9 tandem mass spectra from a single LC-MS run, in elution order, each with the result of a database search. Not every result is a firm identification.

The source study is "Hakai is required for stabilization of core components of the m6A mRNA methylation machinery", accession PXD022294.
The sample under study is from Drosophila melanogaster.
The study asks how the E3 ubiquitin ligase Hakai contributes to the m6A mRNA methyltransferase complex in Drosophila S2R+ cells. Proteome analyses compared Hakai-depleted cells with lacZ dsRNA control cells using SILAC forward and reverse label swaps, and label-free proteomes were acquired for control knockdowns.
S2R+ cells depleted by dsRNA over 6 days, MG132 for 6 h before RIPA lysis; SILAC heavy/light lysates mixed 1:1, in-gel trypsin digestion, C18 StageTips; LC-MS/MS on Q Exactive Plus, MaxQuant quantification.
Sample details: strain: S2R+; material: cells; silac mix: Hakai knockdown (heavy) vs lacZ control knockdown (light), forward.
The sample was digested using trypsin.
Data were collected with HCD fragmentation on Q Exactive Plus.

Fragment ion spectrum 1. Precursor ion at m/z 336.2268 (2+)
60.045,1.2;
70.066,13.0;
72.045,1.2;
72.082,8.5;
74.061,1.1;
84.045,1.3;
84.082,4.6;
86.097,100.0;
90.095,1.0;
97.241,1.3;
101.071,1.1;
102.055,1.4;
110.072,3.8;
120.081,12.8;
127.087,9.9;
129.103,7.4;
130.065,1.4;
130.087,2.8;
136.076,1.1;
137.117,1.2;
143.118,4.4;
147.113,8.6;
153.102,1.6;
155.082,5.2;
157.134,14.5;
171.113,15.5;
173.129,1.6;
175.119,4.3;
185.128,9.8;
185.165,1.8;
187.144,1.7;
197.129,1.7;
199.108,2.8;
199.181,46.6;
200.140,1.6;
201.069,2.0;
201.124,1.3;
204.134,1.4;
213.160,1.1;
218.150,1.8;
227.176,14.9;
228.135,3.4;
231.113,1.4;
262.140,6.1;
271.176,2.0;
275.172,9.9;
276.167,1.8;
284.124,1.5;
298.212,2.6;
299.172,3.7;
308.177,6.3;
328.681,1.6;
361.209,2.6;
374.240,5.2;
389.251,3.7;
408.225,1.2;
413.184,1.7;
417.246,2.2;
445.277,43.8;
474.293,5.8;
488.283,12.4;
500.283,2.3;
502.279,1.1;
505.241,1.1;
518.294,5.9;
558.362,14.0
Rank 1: LLAVGAK (prob. 95%)
Mods: none; Chemical formula: C31H58N8O8; Precursor error: +1.9 ppm; Stretches of unproven order: none
Fragment annotation: 72.082 is imm(V); 84.082 is imm(K-17); 86.097 is imm(L/I); 129.103 is y1-18; 130.087 is y1-17; 143.118 is internal AV-28; 147.113 is y1; 157.134 is internal LA-28; 171.113 is internal AV; 185.128 is internal LA; 199.181 is a2; 200.140 is y2-18; 201.124 is y2-17; 218.150 is y2; 227.176 is b2; 228.135 is internal AVG; 275.172 is y3; 298.212 is b3; 299.172 is internal AVGA; 374.240 is y4; 445.277 is y5; 558.362 is y6

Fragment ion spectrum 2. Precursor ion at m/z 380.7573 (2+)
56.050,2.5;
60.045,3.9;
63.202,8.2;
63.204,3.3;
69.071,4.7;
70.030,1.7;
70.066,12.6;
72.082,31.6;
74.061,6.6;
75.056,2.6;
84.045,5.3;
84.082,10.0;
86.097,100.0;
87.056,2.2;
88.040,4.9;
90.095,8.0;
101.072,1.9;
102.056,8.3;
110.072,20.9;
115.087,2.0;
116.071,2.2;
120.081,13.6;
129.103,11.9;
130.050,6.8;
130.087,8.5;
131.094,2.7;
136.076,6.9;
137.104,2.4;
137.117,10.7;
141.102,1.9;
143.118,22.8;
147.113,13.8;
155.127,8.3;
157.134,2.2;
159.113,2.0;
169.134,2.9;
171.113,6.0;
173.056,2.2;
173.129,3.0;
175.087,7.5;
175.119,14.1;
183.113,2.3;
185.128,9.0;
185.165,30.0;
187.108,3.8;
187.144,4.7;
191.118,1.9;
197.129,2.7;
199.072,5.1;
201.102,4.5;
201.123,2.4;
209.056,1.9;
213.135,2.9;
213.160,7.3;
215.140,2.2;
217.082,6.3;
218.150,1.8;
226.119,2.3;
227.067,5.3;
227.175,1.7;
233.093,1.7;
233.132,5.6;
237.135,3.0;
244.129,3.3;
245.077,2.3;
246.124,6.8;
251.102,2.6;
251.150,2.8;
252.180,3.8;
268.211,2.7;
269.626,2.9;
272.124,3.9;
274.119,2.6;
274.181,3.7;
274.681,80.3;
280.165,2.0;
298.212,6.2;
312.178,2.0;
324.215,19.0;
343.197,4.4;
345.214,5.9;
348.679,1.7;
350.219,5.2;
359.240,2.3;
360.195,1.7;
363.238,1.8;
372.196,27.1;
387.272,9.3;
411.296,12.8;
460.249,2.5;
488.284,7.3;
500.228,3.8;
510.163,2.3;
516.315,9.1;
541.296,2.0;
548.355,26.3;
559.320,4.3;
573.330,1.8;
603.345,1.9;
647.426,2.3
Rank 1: none found

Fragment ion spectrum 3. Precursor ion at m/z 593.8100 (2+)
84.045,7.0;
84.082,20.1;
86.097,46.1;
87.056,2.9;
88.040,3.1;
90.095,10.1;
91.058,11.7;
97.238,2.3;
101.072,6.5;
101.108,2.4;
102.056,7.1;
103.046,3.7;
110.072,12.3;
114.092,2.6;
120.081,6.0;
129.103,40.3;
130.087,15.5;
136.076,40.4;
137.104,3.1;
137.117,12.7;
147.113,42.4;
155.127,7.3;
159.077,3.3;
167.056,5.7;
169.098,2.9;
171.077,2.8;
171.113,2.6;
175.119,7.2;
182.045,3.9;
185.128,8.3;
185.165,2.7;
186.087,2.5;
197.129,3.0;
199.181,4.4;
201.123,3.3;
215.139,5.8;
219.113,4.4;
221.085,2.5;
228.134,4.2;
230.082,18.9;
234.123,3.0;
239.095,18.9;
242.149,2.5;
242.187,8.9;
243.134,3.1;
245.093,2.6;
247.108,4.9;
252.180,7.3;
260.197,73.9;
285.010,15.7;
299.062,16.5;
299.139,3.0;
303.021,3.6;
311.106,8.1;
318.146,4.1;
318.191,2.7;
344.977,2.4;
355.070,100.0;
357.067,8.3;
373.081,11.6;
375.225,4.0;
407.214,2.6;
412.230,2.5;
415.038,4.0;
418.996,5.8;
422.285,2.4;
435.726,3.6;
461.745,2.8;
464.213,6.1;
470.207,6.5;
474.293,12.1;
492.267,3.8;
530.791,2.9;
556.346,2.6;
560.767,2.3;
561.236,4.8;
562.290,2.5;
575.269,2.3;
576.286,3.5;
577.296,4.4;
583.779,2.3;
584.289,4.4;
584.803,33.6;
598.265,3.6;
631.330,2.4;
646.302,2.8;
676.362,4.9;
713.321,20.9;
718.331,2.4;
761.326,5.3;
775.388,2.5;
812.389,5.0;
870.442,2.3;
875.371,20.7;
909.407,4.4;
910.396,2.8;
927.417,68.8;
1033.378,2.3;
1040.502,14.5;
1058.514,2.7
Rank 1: INKC(nem)LDDLK (prob. 40%)
Fragment annotation: 84.082 is imm(K-17); 86.097 is imm(L/I); 87.056 is imm(N); 88.040 is imm(D); 101.108 is imm(K); 129.103 is y1-18; 130.087 is y1-17; 147.113 is y1; 228.134 is b2; 242.187 is y2-18; 260.197 is y2; 375.225 is y3; 464.213 is b7^2; 584.289 is b4; 584.803 is parent-18^2; 812.389 is b6; 909.407 is b7-18; 910.396 is b7-17; 927.417 is b7; 1040.502 is b8

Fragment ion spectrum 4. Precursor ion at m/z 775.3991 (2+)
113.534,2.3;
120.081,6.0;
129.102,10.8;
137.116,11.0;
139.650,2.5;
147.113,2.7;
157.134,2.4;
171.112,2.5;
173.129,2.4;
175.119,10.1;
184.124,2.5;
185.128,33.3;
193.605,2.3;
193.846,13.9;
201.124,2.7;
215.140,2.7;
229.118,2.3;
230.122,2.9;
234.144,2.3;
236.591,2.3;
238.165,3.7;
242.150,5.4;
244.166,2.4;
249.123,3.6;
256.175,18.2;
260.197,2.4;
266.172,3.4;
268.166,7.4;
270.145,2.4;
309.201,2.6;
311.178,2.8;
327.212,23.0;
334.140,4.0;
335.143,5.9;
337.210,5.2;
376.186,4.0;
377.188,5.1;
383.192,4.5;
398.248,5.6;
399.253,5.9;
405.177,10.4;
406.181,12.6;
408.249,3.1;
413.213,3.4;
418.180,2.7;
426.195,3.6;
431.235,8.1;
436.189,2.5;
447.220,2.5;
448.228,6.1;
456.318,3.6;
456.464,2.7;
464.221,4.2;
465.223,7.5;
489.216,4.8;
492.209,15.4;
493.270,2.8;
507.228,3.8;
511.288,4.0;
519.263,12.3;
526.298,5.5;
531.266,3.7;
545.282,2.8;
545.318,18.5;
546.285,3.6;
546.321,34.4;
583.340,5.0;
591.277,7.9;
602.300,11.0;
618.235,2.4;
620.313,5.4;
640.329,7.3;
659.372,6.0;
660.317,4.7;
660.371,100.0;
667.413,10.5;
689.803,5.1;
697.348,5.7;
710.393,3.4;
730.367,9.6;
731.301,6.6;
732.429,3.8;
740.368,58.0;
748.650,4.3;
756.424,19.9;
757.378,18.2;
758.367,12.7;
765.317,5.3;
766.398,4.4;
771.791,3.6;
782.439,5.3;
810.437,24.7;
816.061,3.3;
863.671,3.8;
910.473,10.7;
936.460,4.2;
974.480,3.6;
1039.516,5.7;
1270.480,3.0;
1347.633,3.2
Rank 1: unassigned

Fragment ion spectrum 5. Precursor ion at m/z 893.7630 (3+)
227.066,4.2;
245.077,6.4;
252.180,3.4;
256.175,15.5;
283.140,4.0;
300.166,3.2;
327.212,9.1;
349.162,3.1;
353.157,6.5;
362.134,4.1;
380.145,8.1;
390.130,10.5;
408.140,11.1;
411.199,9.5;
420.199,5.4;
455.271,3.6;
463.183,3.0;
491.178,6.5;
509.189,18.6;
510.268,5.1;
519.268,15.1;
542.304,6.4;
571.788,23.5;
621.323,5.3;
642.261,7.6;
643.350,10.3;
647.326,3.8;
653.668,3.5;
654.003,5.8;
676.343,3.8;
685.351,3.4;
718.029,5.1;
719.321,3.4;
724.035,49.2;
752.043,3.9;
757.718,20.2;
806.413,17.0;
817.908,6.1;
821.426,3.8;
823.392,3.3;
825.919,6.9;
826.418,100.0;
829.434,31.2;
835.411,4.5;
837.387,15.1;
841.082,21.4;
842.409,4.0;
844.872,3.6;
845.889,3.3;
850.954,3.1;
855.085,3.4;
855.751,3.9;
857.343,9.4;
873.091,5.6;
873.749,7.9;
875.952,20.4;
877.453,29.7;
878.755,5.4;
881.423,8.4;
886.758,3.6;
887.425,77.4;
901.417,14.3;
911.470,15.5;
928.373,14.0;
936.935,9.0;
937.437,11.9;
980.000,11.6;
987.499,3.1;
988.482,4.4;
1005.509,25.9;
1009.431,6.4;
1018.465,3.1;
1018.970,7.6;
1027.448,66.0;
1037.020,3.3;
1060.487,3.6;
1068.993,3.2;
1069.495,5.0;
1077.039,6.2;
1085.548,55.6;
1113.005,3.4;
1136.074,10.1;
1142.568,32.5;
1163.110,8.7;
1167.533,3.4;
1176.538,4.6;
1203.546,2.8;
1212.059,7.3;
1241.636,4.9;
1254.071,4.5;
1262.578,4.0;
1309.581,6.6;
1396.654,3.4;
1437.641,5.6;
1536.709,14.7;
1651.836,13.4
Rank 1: unassigned

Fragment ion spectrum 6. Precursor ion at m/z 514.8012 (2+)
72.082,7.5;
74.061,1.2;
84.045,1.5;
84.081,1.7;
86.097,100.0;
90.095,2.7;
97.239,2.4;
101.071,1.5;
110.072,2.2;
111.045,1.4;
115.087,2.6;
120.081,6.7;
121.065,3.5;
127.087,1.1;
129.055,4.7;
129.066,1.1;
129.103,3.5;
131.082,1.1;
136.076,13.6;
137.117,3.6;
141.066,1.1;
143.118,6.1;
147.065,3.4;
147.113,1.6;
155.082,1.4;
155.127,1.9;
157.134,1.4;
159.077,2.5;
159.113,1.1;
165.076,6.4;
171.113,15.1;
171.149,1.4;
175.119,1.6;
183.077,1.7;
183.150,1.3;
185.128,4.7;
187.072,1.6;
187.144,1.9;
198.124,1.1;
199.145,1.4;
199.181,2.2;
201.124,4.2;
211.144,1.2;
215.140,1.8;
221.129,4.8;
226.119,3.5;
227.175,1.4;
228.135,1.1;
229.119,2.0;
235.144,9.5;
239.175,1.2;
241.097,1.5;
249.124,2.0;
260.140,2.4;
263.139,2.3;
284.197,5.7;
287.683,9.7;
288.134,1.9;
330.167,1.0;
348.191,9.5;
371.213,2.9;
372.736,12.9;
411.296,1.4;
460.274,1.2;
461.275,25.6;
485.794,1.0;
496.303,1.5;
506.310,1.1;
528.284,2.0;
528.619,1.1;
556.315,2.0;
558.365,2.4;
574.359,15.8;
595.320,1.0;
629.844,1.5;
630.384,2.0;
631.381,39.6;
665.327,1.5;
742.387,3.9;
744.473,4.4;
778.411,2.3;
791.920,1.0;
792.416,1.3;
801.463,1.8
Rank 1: no confident match

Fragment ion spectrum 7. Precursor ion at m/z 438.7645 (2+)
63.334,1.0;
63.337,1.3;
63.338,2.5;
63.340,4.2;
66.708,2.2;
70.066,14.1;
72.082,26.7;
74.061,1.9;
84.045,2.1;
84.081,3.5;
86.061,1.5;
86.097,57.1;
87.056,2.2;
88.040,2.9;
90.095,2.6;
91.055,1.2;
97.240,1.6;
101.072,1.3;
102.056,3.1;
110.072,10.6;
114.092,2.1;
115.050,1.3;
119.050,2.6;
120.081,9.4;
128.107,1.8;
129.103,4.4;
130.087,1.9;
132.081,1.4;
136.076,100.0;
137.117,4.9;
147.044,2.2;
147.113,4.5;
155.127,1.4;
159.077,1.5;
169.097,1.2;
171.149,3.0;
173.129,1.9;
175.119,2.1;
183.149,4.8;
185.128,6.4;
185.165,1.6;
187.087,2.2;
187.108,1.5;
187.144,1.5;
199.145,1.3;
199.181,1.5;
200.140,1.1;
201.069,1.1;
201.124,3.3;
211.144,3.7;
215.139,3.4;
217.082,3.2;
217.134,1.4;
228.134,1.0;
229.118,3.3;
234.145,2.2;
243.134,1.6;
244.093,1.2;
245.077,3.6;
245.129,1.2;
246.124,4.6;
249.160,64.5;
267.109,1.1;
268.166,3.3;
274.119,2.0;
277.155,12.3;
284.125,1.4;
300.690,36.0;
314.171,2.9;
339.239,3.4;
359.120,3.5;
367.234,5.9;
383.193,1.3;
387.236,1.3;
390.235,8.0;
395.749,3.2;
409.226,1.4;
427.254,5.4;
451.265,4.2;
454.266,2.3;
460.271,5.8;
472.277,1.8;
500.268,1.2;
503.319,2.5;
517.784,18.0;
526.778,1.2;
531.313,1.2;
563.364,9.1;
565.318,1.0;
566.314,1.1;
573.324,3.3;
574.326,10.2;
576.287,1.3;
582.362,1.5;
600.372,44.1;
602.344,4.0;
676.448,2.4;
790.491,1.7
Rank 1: YLPIGVSK (prob. 65%)
Fragment annotation: 70.066 is imm(P); 72.082 is imm(V); 84.081 is imm(K-17); 86.097 is imm(L/I); 129.103 is y1-18; 130.087 is y1-17; 136.076 is imm(Y); 147.113 is y1; 183.149 is internal LP-28; 187.108 is y4-17^2; 211.144 is internal LP; 234.145 is y2; 249.160 is a2; 268.166 is internal PIG; 277.155 is b2; 300.690 is y6^2; 367.234 is internal PIGV; 390.235 is y4; 454.266 is internal PIGVS; 503.319 is y5; 582.362 is y6-18; 600.372 is y6

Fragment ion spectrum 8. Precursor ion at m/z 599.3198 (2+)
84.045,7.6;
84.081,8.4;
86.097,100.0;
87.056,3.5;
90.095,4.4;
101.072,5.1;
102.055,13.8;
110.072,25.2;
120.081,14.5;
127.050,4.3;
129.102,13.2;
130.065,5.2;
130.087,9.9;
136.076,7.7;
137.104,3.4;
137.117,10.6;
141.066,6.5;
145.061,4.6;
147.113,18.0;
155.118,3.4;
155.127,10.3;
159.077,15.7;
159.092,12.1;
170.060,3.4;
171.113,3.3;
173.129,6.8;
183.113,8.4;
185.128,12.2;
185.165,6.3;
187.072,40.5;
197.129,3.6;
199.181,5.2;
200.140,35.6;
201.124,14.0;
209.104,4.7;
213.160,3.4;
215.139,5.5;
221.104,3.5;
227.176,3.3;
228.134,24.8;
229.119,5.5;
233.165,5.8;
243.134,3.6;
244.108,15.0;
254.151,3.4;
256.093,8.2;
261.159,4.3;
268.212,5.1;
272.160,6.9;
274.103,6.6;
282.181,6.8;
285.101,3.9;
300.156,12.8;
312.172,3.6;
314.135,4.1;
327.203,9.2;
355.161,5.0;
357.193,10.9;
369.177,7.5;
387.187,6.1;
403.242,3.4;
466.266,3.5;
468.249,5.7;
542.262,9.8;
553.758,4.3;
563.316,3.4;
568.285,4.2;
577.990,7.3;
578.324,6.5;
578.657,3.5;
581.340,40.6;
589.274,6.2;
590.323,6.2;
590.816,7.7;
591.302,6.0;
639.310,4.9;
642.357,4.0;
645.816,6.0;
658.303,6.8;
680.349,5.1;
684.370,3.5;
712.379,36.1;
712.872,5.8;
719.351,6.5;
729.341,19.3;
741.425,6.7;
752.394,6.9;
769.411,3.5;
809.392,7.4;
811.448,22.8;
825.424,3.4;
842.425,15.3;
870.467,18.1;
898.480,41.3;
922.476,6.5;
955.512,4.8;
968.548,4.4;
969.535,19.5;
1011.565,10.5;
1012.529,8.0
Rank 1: unidentified

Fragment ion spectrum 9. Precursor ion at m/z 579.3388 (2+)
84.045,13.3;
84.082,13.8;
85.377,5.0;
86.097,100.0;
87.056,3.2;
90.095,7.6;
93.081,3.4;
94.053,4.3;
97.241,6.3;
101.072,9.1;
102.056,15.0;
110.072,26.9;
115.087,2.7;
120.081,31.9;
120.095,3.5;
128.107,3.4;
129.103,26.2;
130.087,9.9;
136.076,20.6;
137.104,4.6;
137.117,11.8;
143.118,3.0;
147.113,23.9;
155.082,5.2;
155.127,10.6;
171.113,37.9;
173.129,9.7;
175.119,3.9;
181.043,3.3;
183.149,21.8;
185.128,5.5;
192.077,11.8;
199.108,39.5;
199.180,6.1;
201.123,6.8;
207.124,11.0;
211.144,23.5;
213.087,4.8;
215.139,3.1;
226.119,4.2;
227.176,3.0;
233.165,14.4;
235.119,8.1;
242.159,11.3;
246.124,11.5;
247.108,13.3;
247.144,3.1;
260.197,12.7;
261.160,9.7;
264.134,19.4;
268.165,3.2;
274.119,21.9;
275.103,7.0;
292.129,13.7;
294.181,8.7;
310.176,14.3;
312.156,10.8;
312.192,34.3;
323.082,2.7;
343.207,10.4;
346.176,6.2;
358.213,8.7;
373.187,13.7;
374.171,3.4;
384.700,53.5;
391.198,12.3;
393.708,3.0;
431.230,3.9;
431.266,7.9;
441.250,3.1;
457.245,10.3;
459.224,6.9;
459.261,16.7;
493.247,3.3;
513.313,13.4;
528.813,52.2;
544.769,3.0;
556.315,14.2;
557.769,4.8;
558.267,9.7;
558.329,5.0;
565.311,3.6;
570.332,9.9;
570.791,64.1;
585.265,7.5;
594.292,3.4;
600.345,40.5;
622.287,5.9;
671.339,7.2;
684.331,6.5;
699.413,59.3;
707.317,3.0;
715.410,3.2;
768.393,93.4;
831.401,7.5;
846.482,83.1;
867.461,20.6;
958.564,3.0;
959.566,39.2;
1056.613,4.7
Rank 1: not identified
Part of the spectrum fits: QYVPDVFYK/2 at m/z 579.80, with 147.113 is y1; 292.129 is b2; 310.176 is y2; 391.198 is b3; 457.245 is y3; 556.315 is y4; 671.339 is y5; 768.393 is y6; 867.461 is y7